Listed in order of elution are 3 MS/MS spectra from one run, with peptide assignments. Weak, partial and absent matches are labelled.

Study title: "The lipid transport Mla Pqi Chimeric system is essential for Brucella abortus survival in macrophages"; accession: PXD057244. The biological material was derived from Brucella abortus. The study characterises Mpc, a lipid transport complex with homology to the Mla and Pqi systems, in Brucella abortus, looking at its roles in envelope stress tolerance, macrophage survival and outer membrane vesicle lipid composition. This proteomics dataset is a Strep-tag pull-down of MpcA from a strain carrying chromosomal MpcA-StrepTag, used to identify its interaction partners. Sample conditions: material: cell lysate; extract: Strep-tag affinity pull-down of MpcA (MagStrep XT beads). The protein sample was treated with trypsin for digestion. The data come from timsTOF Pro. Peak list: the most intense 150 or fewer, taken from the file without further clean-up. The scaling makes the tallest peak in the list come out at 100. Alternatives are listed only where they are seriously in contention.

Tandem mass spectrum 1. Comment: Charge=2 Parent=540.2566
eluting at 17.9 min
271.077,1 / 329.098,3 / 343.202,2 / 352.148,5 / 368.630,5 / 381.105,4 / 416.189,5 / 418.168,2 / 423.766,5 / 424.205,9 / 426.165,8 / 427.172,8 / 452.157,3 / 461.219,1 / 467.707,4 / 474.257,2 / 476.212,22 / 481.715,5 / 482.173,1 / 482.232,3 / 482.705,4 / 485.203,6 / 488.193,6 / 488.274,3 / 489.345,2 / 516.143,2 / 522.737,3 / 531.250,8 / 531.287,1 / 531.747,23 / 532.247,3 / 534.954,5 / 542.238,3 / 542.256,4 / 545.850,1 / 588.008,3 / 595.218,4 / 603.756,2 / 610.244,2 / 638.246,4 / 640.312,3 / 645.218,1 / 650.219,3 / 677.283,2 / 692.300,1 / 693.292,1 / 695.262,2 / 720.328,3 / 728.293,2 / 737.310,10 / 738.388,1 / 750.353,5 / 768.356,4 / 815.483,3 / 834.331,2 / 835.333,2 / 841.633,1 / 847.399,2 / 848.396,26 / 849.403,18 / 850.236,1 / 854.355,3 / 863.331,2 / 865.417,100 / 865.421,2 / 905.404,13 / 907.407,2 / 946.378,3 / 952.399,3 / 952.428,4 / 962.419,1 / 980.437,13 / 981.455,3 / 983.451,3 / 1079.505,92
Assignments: none made
ID: unassigned

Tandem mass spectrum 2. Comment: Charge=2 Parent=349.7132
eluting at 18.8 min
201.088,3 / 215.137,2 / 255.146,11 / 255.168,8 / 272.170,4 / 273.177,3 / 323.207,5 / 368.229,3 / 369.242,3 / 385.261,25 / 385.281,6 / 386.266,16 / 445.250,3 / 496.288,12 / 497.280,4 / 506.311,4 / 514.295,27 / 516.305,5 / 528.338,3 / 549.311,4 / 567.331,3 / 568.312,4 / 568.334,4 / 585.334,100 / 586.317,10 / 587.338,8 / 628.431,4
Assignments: none made
ID: not identified

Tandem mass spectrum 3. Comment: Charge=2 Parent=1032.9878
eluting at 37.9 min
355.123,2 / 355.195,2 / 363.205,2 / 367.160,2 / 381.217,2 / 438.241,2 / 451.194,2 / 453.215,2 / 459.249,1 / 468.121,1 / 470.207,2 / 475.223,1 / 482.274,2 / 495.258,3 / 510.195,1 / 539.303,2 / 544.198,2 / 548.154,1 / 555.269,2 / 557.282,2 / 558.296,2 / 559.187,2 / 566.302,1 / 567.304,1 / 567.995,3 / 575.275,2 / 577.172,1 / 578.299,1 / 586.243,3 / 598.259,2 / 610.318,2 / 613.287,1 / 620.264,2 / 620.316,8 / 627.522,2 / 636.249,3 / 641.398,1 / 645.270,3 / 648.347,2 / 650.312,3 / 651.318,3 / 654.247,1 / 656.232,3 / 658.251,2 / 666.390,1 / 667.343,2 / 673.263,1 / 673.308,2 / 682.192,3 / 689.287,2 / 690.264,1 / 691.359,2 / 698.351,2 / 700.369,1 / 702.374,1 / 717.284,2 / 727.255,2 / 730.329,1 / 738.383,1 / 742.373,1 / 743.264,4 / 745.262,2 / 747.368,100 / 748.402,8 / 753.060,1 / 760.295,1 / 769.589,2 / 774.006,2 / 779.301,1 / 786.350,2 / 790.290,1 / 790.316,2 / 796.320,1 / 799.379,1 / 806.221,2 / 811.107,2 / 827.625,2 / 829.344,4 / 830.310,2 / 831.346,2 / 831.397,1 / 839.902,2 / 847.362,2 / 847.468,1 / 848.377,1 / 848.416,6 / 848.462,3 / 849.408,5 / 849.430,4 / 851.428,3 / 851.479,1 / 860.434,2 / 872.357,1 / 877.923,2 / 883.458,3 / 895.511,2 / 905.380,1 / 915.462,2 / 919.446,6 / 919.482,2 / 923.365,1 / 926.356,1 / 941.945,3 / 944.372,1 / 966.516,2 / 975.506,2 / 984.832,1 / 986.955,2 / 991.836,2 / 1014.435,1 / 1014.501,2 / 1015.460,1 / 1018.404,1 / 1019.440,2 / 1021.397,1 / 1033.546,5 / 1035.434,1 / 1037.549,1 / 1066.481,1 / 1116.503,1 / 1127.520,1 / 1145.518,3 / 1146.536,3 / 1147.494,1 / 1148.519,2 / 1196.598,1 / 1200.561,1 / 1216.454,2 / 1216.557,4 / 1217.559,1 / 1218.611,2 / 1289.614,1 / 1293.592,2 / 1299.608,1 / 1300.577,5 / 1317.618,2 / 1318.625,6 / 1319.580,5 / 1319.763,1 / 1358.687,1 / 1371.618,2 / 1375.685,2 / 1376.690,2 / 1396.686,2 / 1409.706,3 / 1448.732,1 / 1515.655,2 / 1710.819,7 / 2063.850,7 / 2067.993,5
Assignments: none made
ID: unknown